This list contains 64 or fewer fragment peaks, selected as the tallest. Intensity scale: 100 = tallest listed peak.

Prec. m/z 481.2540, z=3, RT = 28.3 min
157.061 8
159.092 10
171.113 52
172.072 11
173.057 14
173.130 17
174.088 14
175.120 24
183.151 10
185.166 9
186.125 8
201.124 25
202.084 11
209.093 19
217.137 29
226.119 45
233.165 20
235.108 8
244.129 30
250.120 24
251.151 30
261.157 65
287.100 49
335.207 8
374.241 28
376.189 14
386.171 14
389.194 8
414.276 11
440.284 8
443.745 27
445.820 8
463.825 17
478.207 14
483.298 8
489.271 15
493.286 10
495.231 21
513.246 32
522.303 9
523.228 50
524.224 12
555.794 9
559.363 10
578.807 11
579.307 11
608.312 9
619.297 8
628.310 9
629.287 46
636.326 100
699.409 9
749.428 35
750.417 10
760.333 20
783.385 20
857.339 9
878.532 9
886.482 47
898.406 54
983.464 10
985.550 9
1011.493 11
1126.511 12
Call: AVDGNVHLFDINK (99%)
PTMs: none
Monoisotopic mass: 1440.7361 Da
Bond coverage: 9 of 12
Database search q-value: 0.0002
Labelled peaks: 261.157 is y2 | 374.241 is y3 | 489.271 is y4 | 636.326 is y5 | 749.428 is y6 | 886.482 is y7 | 443.745 is y7++ | 985.550 is y8 | 493.286 is y8++ | 578.807 is y10++ | 171.113 is b2 | 244.129 is y2-NH3 | 287.100 is int DGN | 376.189 is int LFD | 386.171 is int VDGN | 513.246 is int HLFD | 579.307 is y10++ isotope

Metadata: Conditions of this sample: organism: Plasmodium falciparum; strain: NF54; extract: streptavidin pull-down of biotinylated proteins; method: nanoLC-MS/MS Orbitrap Exploris 480 DDA positive mode. Cleavage enzyme: trypsin. Note that fragmentation was by HCD.